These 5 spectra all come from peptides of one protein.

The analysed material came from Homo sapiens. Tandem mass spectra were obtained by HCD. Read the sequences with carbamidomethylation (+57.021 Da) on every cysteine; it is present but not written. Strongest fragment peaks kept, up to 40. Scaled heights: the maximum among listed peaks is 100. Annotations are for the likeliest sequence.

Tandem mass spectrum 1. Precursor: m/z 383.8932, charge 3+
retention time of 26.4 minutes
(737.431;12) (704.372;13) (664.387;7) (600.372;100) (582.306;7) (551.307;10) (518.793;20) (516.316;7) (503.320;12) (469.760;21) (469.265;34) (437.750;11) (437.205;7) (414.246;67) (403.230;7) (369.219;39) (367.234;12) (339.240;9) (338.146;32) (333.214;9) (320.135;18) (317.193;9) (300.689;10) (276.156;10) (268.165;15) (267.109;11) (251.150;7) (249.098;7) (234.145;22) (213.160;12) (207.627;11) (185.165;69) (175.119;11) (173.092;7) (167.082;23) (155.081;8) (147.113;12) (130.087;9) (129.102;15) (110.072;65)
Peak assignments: 147.113 y1 | 234.145 y2 | 333.214 y3 | 503.320 y5 | 600.372 y6 | 300.689 y6++ | 737.431 y7 | 369.219 y7++ | 518.793 y10++ | 213.160 b2 | 704.372 b7 | 129.102 y1-H2O | 130.087 y1-NH3 | 185.165 a2 | 155.081 int(PG) | 249.098 int(EH-H2O) | 267.109 int(EH) | 268.165 int(PGL) | 320.135 int(AEH-H2O) | 338.146 int(AEH) | 367.234 int(PGLV) | 110.072 H immonium
Sequence: LVAEHPGLVSK, 99%

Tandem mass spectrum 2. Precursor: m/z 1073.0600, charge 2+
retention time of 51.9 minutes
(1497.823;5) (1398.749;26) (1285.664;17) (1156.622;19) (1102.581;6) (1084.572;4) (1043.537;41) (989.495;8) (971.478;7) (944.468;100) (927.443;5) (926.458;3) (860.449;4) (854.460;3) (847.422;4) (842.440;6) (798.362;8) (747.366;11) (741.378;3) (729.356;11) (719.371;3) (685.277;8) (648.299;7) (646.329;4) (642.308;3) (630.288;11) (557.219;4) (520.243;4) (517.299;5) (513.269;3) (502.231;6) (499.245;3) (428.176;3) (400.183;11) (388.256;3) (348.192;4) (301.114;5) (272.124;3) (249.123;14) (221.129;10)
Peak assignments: 388.256 y3 | 517.299 y4 | 847.422 y7 | 944.468 y8 | 1043.537 y9 | 1156.622 y10 | 1285.664 y11 | 1398.749 y12 | 1497.823 y13 | 249.123 b2 | 348.192 b3 | 520.243 b5 | 648.299 b6 | 747.366 b7 | 860.449 b8 | 989.495 b9 | 1102.581 b10 | 926.458 y8-H2O | 927.443 y8-NH3 | 513.269 y9-H2O++ | 502.231 b5-H2O | 630.288 b6-H2O | 729.356 b7-H2O | 842.440 b8-H2O | 971.478 b9-H2O | 1084.572 b10-H2O | 221.129 a2 | 719.371 a7 | 272.124 int(VGD) | 301.114 int(GDQ) | 400.183 int(VGDQ) | 428.176 int(PSNE) | 557.219 int(PSNEE) | 685.277 int(PSNEEQ)
Sequence: TFVGDQVLEIVPSNEEQIK, 99%

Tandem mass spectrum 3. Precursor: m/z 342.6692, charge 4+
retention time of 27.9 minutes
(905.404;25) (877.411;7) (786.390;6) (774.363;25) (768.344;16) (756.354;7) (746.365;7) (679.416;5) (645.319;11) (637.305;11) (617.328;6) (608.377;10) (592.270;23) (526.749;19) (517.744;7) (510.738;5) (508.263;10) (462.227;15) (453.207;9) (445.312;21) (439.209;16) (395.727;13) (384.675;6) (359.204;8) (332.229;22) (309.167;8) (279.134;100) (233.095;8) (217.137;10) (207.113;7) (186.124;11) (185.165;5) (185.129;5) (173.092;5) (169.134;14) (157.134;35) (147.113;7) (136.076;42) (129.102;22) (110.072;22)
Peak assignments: 279.134 y2 | 786.390 y6 | 462.227 y7++ | 526.749 y8++ | 592.270 y9++ | 185.129 b2 | 517.744 y8-H2O++ | 157.134 a2 | 508.263 int(HVRD) | 110.072 H immonium | 136.076 Y immonium
Sequence: AIMEHVRDHPY, 99%

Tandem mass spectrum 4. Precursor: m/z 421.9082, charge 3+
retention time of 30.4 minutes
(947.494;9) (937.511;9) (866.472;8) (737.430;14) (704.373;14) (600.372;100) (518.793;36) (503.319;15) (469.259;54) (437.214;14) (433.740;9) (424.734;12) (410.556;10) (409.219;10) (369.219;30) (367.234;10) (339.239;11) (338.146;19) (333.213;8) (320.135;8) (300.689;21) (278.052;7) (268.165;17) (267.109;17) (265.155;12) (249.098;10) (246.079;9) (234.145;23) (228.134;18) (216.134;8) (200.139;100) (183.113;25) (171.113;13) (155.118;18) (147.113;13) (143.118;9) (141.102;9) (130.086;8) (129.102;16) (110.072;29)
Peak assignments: 147.113 y1 | 234.145 y2 | 333.213 y3 | 503.319 y5 | 600.372 y6 | 300.689 y6++ | 737.430 y7 | 369.219 y7++ | 866.472 y8 | 433.740 y8++ | 937.511 y9 | 469.259 y9++ | 518.793 y10++ | 228.134 b2 | 129.102 y1-H2O | 130.086 y1-NH3 | 216.134 y2-H2O | 424.734 y8-H2O++ | 200.139 a2 | 143.118 int(VA-CO) | 171.113 int(VA) | 249.098 int(EH-H2O) | 267.109 int(EH) | 268.165 int(PGL) | 320.135 int(AEH-H2O) | 338.146 int(AEH) | 367.234 int(PGLV) | 437.214 int(VAEH) | 110.072 H immonium
Sequence: NLVAEHPGLVSK, 99%

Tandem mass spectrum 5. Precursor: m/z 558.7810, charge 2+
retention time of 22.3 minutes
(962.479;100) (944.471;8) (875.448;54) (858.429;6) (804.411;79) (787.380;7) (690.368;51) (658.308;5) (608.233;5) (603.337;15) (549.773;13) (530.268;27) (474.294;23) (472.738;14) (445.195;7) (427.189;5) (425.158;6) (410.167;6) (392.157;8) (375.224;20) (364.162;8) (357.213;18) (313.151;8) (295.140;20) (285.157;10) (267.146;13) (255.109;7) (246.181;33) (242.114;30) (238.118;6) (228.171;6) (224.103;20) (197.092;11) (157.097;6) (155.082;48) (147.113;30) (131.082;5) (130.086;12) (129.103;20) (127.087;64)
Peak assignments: 147.113 y1 | 246.181 y2 | 375.224 y3 | 474.294 y4 | 603.337 y5 | 690.368 y6 | 804.411 y7 | 875.448 y8 | 962.479 y9 | 530.268 y10++ | 155.082 b2 | 242.114 b3 | 313.151 b4 | 427.189 b5 | 129.103 y1-H2O | 130.086 y1-NH3 | 228.171 y2-H2O | 357.213 y3-H2O | 787.380 y7-NH3 | 858.429 y8-NH3 | 944.471 y9-H2O | 472.738 y9-H2O++ | 224.103 b3-H2O | 295.140 b4-H2O | 410.167 b5-NH3 | 127.087 a2 | 285.157 a4 | 549.773 parent-H2O++ | 445.195 int(SEVE)
Sequence: GPSANSEVEVK, 99%

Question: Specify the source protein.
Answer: Carboxypeptidase A2 (CPA2, P48052).

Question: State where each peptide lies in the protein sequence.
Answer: TFVGDQVLEIVPSNEEQIK (21-39), NLVAEHPGLVSK (135-146), LVAEHPGLVSK (136-146), GPSANSEVEVK (277-287), AIMEHVRDHPY (409-419).

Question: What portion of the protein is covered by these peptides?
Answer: A total of 53 of 419 residues (13%).